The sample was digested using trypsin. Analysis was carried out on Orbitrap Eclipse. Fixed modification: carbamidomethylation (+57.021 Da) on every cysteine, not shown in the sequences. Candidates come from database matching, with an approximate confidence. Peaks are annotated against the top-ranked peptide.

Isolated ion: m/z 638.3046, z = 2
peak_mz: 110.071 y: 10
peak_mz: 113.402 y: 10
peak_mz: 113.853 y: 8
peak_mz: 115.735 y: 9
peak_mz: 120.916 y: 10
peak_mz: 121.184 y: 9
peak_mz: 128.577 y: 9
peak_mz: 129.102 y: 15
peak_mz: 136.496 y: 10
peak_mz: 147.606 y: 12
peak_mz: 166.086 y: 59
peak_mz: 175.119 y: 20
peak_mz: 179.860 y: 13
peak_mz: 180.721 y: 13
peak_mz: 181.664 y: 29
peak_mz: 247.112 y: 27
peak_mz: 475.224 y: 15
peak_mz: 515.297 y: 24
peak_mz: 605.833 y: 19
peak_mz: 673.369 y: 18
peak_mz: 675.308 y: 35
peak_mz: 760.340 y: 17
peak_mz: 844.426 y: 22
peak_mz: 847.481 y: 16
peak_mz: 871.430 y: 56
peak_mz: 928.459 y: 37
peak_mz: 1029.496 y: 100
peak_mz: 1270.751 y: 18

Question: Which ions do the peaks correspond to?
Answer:
ion	m/z
y(1) +R	175.119
y(4) +GNE	475.224
y(6) +AE	675.308
y(8) +PV	871.430
y(9) +G	928.459
y(10) +T	1029.496
b(2) +VM[Oxidation]	247.112

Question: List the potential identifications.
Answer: VM[Oxidation]TGPVAEGNER - 99%

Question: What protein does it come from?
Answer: NADH-quinone oxidoreductase subunit M (nuoM, P9WIW5), residues 471 to 482.

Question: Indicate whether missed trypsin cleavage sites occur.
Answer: Count: 0.

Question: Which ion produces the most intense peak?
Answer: m/z 1029.496, ion y(10), the last 10 residues (TGPVAEGNER), charge 1+.